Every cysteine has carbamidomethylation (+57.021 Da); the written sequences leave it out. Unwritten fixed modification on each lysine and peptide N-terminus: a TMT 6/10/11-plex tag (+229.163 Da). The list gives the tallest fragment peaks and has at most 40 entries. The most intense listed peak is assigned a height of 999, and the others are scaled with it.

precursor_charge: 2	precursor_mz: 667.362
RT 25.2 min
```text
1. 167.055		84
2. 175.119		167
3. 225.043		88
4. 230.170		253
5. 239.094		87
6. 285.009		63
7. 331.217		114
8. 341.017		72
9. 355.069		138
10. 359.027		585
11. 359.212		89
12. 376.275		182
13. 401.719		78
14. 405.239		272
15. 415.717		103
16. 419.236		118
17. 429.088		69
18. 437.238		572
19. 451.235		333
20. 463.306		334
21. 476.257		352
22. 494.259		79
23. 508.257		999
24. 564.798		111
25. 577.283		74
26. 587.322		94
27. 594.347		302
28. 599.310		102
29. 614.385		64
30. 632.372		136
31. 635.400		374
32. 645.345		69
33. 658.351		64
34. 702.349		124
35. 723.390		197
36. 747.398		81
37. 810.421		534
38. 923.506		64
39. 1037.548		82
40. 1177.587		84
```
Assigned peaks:
175.119	y1 +R
632.372	y6
747.398	y7 +D
359.212	b1 +E
587.322	b3 +ID
702.349	b4 +D
331.217	a1
658.351	precursor-18(2+)
230.170	intact tag
Assignment: EIDDTLATAR (prob. 90%)
Mods: only the fixed ones; Intensity explained: 14%; Backbone bonds with an ion: 4 of 9; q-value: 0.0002; Protein: Nicotinate phosphoribosyltransferase (DQK91_17175, A0A6P1ZCP4); Organism: Oceanidesulfovibrio marinus; Order taken from the database: I2-D3, T5-A9

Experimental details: The sample analysed here came from Oceanidesulfovibrio marinus. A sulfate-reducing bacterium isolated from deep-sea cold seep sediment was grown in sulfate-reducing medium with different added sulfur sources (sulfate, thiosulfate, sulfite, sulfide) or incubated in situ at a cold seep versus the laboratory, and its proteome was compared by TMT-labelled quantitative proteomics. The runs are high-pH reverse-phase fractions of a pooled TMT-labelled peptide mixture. Sample details: run type: fraction series; strain: CS1; material: cells. Peptides were generated by digestion with trypsin. MS/MS on Q Exactive Plus, fragmentation by HCD.